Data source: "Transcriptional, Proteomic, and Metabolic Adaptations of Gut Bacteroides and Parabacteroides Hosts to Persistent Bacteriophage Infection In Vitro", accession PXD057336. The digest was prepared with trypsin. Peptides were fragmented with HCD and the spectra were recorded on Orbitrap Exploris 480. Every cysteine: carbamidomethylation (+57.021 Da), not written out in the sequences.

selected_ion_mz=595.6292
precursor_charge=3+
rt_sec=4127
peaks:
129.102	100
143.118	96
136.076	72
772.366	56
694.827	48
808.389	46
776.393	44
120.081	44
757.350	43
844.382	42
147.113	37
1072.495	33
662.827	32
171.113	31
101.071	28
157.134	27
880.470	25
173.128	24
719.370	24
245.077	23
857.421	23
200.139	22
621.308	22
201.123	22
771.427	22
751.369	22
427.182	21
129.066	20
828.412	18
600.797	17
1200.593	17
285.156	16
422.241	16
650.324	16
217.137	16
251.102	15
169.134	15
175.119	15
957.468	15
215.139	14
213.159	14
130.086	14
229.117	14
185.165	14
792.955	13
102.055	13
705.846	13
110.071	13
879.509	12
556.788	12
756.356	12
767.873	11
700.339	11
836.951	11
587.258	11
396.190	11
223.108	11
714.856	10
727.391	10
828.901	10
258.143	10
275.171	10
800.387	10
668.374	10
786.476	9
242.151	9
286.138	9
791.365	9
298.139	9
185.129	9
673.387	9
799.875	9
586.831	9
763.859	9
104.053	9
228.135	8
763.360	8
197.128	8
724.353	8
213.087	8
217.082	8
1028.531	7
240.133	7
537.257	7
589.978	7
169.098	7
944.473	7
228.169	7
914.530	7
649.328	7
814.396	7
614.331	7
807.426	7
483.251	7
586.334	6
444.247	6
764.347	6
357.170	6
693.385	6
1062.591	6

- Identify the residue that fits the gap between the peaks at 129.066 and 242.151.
  The gap comes to 113.085. The residue that fits is leucine or isoleucine (L/I), residue mass 113.084.

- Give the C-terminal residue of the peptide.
  Lysine [K].

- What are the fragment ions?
  * 147.113 = y1
* 275.171 = y2
* 422.241 = y3
* 757.350 = y6
* 844.382 = y7
* 957.468 = y8
* 1072.495 = y9
* 1200.593 = y10
* 600.797 = y10^2
* 650.324 = y11^2
* 714.856 = y12^2
* 772.366 = y13^2
* 828.901 = y14^2
* 857.421 = y15^2
* 129.066 = b2
* 242.151 = b3
* 828.412 = b8
* 1028.531 = b10
* 129.102 = y1-18
* 130.086 = y1-17
* 258.143 = y2-17
* 705.846 = y12-18^2
* 763.360 = y13-18^2
* 763.859 = y13-17^2
* 101.071 = a2
* 286.138 = internal GID
* 444.247 = internal KDLS
* 102.055 = imm E
* 120.081 = imm F
* 136.076 = imm Y

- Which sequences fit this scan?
  AGIDEVKDLSYGDFQK (prob. 0.99)

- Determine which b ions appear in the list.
  b2, b3, b8 and b10.

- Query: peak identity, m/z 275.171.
  Peak m/z 275.171 -> y2: the last 2 residues (QK), charge 1+.

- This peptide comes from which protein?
  SusD family protein (BILFYP9_04036, A0A6N2X0C2, Bacteroides intestinalis), residues 425 to 440 (shared; other genes: 3).